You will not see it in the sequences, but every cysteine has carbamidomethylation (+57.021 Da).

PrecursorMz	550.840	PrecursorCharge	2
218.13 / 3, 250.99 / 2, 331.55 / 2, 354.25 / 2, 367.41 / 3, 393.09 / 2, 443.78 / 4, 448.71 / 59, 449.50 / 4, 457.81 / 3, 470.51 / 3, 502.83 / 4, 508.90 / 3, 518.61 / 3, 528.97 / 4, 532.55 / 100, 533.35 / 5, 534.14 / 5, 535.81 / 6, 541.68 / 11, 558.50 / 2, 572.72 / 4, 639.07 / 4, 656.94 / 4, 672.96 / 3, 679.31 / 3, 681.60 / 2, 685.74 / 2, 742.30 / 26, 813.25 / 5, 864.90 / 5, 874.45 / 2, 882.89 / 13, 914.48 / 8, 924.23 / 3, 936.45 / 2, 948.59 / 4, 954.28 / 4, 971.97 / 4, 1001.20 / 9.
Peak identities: [(448.71, "y9-H2O 2+"), (528.97, "b6"), (541.68, "precursor-H2O 2+"), (639.07, "b7-H2O"), (656.94, "b7"), (742.30, "y7"), (813.25, "y8"), (914.48, "y9"), (936.45, "b10-H2O"), (954.28, "b10"), (1001.20, "y10")]
Best candidate: VSTAGLQILAK (prob. 99%)
Molecular formula: C49H89N13O15; Share of listed intensity explained: 40%; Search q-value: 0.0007; Residues the ladder does not order: G5-L6, I8-A10

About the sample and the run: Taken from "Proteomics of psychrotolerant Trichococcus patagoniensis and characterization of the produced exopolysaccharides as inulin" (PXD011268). Species: Trichococcus patagoniensis. The study examines cold adaptation in the psychrotolerant bacterium Trichococcus patagoniensis, which grows best at 30 °C but can grow below 0 °C and produces exopolysaccharide in the cold. Proteomes of cells grown at 0 °C and 30 °C were compared in quadruplicate cultures. Each sample was split into 4 gel slices, and the exopolysaccharide was characterised. Sample details: strain: DSM 18806T; material: cells; treatment: growth at 0 °C; extract: French press lysate, in-gel tryptic digest; fraction: gel slice d. Protease used: trypsin. Instrument: LTQ Orbitrap, CID. MS2 resolution: low (0.5 m/z tolerance).